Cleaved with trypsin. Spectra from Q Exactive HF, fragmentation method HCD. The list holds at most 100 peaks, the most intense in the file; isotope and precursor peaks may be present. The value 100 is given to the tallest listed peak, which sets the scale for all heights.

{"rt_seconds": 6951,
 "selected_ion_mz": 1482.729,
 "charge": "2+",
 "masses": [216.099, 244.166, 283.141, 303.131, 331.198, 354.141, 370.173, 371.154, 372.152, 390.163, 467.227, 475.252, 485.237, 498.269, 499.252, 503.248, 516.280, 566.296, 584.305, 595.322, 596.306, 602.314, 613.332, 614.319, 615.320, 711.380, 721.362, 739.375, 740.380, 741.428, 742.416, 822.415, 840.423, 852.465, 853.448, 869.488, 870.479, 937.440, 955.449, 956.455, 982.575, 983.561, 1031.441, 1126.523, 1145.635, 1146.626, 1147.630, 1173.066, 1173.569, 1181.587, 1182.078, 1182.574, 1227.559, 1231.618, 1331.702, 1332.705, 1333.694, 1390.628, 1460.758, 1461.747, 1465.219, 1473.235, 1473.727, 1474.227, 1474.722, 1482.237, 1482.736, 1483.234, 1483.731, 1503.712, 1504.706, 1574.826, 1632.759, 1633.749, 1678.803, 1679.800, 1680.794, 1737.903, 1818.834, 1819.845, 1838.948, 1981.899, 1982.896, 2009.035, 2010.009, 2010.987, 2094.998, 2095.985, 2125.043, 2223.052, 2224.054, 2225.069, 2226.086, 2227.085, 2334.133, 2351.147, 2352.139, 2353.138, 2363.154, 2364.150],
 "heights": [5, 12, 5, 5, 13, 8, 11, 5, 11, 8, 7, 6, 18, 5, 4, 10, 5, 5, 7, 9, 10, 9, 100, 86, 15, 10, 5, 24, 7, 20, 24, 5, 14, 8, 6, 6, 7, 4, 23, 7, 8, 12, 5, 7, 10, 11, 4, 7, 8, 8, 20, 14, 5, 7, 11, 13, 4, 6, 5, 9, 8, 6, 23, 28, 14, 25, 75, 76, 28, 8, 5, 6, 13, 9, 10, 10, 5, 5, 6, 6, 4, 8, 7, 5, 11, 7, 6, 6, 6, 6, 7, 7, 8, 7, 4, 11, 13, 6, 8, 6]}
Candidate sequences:
1. SSQSIVHTN[+0.9840]GNTYLEWYLQKPGQ[+0.9840]SPK	98%
Modified residues: deamidation on N9 and deamidation on Q23
Chemical formula: C132H198N34O44
Calculated mass: 2963.4301 Da
Share of listed intensity explained: 75%
Peak assignments: 244.166 (y2), 331.198 (y3), 614.319 (y6), 742.416 (y7), 870.479 (y8), 983.561 (y9), 1146.626 (y10), 1332.705 (y11), 1461.747 (y12), 1574.826 (y13), 1737.903 (y14), 1838.948 (y15), 2010.009 (y17), 2125.043 (y18), 2363.154 (y20), 1182.078 (y20 2+), 1231.618 (y21 2+), 303.131 (b3), 390.163 (b4), 503.248 (b5), 602.314 (b6), 739.375 (b7), 840.423 (b8), 955.449 (b9), 1126.523 (b11), 1227.559 (b12), 1390.628 (b13), 1503.712 (b14), 1632.759 (b15), 1818.834 (b16), 1981.899 (b17), 2094.998 (b18), 2223.052 (b19), 2351.147 (b20), 499.252 (y5-H2O), 596.306 (y6-H2O), 852.465 (y8-H2O), 853.448 (y8-NH3), 1173.066 (y20-H2O 2+), 372.152 (b4-H2O), 485.237 (b5-H2O), 584.305 (b6-H2O), 721.362 (b7-H2O), 822.415 (b8-H2O), 937.440 (b9-H2O), 2334.133 (b20-NH3), 475.252 (a5), 711.380 (a7), 1473.727 (p-H2O 2+), 1482.736 (p 2+), 216.099 (SQ internal), 354.141 (HTN[+0.9840] internal), 615.320 (y6 iso1), 740.380 (b7 iso1), 956.455 (b9 iso1), 1147.630 (y10 iso1), 1173.569 (y20-H2O 2+ iso1), 1182.574 (y20 2+ iso1), 1474.227 (p-H2O 2+ iso1), 1474.722 (p-H2O 2+ iso2), 1483.234 (p 2+ iso1), 1483.731 (p 2+ iso2), 1504.706 (b14 iso1), 1633.749 (b15 iso1), 1819.845 (b16 iso1), 1982.896 (b17 iso1), 2095.985 (b18 iso1), 2224.054 (b19 iso1), 2225.069 (b19 iso2), 2226.086 (b19 iso3), 2352.139 (b20 iso1), 2353.138 (b20 iso2), 2364.150 (y20 iso1)